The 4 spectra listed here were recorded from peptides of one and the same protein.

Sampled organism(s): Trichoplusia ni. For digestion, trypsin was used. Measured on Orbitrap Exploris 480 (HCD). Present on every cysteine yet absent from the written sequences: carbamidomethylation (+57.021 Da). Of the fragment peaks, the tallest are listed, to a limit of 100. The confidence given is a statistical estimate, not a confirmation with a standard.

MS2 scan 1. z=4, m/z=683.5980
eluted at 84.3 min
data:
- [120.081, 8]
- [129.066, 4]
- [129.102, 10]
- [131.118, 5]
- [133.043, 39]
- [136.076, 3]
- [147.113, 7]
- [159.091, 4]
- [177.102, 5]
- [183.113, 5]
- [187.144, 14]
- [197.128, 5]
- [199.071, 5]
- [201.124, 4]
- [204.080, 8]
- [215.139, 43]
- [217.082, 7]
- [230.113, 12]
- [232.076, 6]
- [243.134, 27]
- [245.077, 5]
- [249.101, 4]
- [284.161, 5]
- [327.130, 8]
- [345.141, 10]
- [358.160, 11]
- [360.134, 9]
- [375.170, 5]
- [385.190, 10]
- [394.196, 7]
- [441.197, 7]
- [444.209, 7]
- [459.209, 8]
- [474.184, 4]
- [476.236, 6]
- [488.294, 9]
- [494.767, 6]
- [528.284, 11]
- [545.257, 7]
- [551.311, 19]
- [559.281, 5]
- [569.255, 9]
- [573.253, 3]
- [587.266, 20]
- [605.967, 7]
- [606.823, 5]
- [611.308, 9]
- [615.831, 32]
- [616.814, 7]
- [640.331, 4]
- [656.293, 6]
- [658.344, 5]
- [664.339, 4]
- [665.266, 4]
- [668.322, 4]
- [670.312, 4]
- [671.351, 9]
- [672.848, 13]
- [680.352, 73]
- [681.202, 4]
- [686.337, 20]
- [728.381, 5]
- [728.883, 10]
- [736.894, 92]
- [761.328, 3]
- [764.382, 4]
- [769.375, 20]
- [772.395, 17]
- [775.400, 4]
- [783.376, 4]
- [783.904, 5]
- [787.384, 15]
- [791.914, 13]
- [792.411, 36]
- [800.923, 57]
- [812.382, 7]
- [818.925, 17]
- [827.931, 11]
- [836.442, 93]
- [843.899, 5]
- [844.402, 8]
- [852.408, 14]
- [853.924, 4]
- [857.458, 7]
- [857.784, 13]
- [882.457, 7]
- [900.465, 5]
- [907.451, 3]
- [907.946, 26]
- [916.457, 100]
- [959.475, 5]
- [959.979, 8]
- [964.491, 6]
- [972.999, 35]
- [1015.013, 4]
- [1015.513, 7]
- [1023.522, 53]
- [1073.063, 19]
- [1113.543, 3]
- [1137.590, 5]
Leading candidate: LEDTQVTLCAQLEELSQREARNK
P(correct): 99%
Also possible: none
Matched peaks:
ion	m/z
y1-H2O	129.102
C(cam) immonium	133.043
y1	147.113
int VT-H2O	183.113
int DT-H2O	199.071
int VT	201.124
int CA-CO	204.080
a2	215.139
int DT	217.082
int TQ	230.113
int CA	232.076
b2	243.134
int ED	245.077
int DTQ-H2O	327.130
int DTQ	345.141
b3	358.160
int CAQ	360.134
int TLC	375.170
b4-H2O	441.197
int DTQV	444.209
b4	459.209
int EDTQ	474.184
y4	488.294
y8^2	494.767
y9^2	551.311
b5-H2O	569.255
b5	587.266
y10-H2O^2	606.823
y15^3	611.308
y10^2	615.831
a6	658.344
b6-H2O	668.322
y11-H2O^2	671.351
y11^2	680.352
b6	686.337
y12-NH3^2	728.381
y12^2	736.894
b7-H2O	769.375
b7	787.384
y13-H2O^2	791.914
y13-NH3^2	792.411
y13^2	800.923
y14-NH3^2	827.931
y14^2	836.442
b8-H2O	882.457
b8	900.465
y15-H2O^2	907.451
y15-NH3^2	907.946
y15^2	916.457
y16-NH3^2	964.491
y16^2	972.999
y17-NH3^2	1015.013
y17-NH3^2 isotope	1015.513
y17^2	1023.522
y18^2	1073.063

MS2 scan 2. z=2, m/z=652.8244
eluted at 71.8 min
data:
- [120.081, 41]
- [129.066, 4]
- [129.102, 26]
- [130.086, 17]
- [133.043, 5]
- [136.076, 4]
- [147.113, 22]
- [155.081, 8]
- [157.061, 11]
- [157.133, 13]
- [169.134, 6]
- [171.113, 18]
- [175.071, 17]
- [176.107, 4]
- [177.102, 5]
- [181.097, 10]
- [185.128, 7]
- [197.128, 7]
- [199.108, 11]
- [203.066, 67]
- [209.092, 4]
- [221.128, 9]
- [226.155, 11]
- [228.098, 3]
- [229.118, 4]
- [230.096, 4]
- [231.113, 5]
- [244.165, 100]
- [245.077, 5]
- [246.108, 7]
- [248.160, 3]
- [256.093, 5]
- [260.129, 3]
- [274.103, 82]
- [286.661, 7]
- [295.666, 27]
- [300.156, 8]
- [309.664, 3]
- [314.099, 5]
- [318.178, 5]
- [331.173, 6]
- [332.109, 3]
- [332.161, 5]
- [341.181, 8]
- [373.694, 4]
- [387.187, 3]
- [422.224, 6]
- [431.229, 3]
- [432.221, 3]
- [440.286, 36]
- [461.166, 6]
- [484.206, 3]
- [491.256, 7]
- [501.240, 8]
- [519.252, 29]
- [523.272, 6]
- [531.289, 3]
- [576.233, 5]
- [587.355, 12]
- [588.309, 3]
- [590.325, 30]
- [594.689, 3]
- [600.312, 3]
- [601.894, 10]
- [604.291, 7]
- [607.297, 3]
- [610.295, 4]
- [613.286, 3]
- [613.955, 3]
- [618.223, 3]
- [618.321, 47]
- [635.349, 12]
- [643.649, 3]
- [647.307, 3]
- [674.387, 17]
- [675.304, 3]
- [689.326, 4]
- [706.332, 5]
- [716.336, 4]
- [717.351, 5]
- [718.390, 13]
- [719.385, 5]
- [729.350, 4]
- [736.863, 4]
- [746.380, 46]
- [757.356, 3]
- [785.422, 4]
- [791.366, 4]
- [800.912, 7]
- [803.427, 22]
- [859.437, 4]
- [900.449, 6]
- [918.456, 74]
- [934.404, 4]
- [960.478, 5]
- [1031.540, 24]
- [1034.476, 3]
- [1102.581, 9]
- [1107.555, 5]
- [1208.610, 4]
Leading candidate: SDALDESFPVPK
P(correct): 99%
Also possible: none
Matched peaks:
ion	m/z
F immonium	120.081
y1-H2O	129.102
y1-NH3	130.086
y1	147.113
int AL-CO	157.133
int PV-CO	169.134
a2	175.071
int AL	185.128
int PV	197.128
b2	203.066
y2-H2O	226.155
int LD	229.118
y2	244.165
int DE	245.077
a3	246.108
b3-H2O	256.093
b3	274.103
int DAL	300.156
int DES-H2O	314.099
int DES	332.109
int SFP	332.161
b4	387.187
int SFPV	431.229
y4	440.286
b5-H2O	484.206
y5	587.355
y6	674.387
y7-H2O	785.422
y7	803.427
y8-H2O	900.449
y8	918.456
y9	1031.540
y10	1102.581

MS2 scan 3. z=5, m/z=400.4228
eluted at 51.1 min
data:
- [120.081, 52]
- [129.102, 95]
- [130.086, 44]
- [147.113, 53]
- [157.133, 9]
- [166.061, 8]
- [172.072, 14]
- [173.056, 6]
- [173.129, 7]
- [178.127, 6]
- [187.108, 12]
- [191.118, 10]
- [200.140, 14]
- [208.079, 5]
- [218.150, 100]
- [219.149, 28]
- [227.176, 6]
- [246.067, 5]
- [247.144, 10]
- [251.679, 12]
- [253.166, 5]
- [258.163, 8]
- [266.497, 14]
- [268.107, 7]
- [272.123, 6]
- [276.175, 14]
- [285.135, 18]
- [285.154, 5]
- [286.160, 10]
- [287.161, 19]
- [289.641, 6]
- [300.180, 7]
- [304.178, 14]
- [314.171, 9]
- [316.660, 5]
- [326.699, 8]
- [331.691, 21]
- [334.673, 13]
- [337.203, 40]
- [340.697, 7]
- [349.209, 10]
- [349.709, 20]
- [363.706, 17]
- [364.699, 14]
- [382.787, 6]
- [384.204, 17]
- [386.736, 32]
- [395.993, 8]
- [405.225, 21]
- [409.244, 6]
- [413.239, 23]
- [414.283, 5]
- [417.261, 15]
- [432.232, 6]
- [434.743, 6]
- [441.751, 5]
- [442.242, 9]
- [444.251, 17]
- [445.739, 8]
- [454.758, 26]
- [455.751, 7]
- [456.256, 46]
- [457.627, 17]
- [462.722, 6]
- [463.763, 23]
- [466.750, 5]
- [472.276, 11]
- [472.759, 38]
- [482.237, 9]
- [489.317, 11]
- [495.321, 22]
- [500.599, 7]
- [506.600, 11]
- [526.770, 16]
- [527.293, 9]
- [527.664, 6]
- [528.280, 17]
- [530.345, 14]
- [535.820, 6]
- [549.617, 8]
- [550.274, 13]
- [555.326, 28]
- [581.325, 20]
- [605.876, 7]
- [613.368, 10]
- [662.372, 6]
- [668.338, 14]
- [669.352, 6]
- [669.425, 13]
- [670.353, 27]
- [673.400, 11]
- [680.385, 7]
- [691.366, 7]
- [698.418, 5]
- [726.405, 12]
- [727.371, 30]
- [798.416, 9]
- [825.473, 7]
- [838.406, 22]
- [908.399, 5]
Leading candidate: VFHVRSVTQGDVIRADAK
P(correct): 99%
Also possible: none
Matched peaks:
ion	m/z
F immonium	120.081
y1-H2O	129.102
y1-NH3	130.086
y1	147.113
y2-H2O	200.140
y2	218.150
a2	219.149
b2	247.144
y7^3	258.163
int GDV	272.123
y6^2	337.203
b6^2	363.706
b3	384.204
y7^2	386.736
b7^2	413.239
y8^2	444.251
b8-H2O^2	454.758
int IRAD	456.256
b8^2	463.763
y9^2	472.759
y10-NH3^2	528.280
y6	673.400
b6	726.405
b7	825.473

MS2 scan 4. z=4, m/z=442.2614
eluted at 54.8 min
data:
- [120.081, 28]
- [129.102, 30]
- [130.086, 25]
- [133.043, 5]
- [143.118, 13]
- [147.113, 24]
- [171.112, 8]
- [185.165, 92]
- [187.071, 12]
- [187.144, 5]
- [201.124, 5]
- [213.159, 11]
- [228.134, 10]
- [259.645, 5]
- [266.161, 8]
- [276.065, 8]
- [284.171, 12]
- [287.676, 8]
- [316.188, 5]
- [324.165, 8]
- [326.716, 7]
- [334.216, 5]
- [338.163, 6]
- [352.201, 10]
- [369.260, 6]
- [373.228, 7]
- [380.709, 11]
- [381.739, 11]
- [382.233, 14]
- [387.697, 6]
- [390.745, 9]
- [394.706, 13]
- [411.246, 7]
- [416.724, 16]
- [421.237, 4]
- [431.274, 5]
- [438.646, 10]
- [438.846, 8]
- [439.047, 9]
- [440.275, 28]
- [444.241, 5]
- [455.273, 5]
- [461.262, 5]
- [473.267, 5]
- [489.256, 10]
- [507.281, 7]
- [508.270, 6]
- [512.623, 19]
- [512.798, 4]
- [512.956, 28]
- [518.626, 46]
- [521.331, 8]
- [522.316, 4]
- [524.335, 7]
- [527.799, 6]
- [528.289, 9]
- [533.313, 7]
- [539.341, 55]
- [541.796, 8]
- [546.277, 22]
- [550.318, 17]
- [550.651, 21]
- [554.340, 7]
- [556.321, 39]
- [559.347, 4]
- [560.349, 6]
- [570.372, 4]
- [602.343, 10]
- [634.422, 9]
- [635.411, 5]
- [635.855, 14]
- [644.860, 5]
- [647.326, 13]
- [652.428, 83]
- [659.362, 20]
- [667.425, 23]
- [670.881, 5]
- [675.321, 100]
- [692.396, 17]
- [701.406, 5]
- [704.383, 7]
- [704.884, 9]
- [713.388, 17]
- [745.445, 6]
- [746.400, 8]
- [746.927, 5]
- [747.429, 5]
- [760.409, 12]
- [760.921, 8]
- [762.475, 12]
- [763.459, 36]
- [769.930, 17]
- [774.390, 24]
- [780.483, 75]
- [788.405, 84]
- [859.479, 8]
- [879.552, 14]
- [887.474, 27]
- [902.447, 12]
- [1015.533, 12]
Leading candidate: VIGRGAFGEVQLVRHK
P(correct): 99%
Also possible: none
Matched peaks:
ion	m/z
F immonium	120.081
y1-H2O	129.102
y1-NH3	130.086
int IG-CO	143.118
y1	147.113
int IG	171.112
a2	185.165
int GE	187.071
b2	213.159
int VQ	228.134
y2-H2O	266.161
y2	284.171
y5^2	326.716
int LVR	369.260
y6-NH3^2	382.233
y6^2	390.745
y3	440.275
b9^2	444.241
y14^3	518.626
y4-H2O	521.331
y4-NH3	522.316
y9^2	533.313
y4	539.341
b6	554.340
y15^3	556.321
y5	652.428
y12^2	670.881
b7	701.406
y6-NH3	763.459
y6	780.483
a9	859.479
y7	879.552
b9	887.474

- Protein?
  Rho-associated protein kinase let-502 (LOC113493196, A0A7E5VF05).

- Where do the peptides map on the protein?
  VIGRGAFGEVQLVRHK (83-98), SDALDESFPVPK (376-387), LEDTQVTLCAQLEELSQREARNK (451-473), VFHVRSVTQGDVIRADAK (1161-1178).

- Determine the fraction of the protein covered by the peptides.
  Residue count: 69 covered of 1355 total (5%).